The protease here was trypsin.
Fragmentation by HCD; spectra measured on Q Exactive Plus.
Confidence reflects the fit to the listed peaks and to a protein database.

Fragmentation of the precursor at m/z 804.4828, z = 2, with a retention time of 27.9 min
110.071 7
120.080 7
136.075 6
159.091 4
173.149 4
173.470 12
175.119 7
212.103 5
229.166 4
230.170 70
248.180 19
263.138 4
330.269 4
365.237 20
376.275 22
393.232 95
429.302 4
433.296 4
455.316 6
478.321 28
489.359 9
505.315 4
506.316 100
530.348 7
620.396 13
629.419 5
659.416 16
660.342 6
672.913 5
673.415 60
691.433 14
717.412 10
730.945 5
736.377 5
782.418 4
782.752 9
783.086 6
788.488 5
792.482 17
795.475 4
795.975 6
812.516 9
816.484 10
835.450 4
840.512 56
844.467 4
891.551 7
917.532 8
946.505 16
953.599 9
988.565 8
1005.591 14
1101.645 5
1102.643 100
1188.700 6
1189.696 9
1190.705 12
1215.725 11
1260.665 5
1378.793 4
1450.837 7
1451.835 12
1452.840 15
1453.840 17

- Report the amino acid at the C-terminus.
  F = phenylalanine.

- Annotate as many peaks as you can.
  263.138,y2 +PF
620.396,y3 +K(+229.16)
691.433,y4 +A
792.482,y5 +T
891.551,y6 +V
1005.591,y7 +N
1102.643,y8 +P
1215.725,y9 +I
393.232,b1 +(+229.16)-Y
506.316,b2 +I
717.412,b4 +PN
816.484,b5 +V
917.532,b6 +T
988.565,b7 +A
673.415,b8^2 +K(+229.16)
365.237,a1
478.321,a2
788.488,a5
795.475,p-H2O^2
212.103,PN internal
429.302,AK(+229.16) internal
455.316,K(+229.16)P internal
530.348,TAK(+229.16) internal
629.419,VTAK(+229.16) internal
840.512,PNVTAK(+229.16) internal
120.080,Imm-F
136.075,Imm-Y
230.170,cleaved tag
795.975,p-H2O^2 M+1

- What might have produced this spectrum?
  (+229.16)-YIPNVTAK(+229.16)PF (0.99)

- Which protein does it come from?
  Fatty acid synthase subunit beta (CTHT_0037750, G0S867, Chaetomium thermophilum), residues 2042 to 2051.

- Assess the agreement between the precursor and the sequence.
  m/z calculated: 804.4817. Resulting error: +1.4 ppm.

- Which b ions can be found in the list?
  b1, b2, b4, b5, b6, b7 and b8.